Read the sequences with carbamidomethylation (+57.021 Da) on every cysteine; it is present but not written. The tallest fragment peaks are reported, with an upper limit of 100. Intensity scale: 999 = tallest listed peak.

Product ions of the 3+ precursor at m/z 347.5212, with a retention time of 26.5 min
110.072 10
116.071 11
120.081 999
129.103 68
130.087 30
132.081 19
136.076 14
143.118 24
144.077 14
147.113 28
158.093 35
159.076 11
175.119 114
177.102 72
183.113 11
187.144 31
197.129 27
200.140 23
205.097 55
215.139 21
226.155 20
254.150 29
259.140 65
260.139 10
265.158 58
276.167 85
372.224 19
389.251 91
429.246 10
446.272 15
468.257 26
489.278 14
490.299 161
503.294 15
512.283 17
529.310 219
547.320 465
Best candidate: MGIVSDYKK - 55% / GGRGTGSHRR - 5%
Precursor neutral mass: 1039.542 Da
Ions assigned for the leading candidate:
147.113	y1
129.103	y1-H2O
130.087	y1-NH3
136.076	immonium Y

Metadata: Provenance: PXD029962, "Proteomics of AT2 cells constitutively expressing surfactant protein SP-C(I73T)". The sample is from Mus musculus. Conditions of this sample: strain: C57BL/6J; material: isolated lung alveolar type 2 cells; genotype: wild type (WT/CreERT). The proteins underwent trypsin digestion. Note that the data were acquired on Q Exactive HF with HCD fragmentation.